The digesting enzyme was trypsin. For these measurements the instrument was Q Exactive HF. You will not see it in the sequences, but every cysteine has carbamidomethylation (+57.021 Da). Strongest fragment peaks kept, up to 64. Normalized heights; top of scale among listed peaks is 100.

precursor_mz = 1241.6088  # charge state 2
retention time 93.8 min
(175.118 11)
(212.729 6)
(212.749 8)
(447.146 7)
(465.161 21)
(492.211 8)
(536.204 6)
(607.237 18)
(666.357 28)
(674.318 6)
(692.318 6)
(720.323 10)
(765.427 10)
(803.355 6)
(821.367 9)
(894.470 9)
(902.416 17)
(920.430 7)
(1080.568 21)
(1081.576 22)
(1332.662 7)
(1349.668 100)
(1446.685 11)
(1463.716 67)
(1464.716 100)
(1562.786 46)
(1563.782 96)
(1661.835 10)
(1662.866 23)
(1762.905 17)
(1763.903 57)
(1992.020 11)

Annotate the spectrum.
[(175.12, "y1 +R"), (666.36, "y6"), (765.43, "y7 +V"), (894.47, "y8 +E"), (1080.57, "y10 +SV"), (1349.67, "y13 +PGD"), (1463.72, "y14 +N"), (1562.79, "y15 +V"), (1661.84, "y16 +V"), (1762.91, "y17 +T"), (492.21, "b5"), (607.24, "b6 +D"), (720.32, "b7 +I"), (821.37, "b8 +T"), (920.43, "b9 +V"), (1332.66, "y13-NH3"), (1446.69, "y14-NH3"), (803.36, "b8-H2O"), (902.42, "b9-H2O"), (465.16, "internal EGYD"), (1081.58, "y10 13C"), (1464.72, "y14 13C")]

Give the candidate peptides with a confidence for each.
  AAEGYDITVVNPGDSVEVGSFSLR: near certain

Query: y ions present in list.
y1, y6, y7, y8, y10, y13, y14, y15, y16 and y17.

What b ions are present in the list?
b5, b6, b7, b8 and b9.

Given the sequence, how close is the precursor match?
theoretical_mz=1241.6085; error=+0.3 ppm.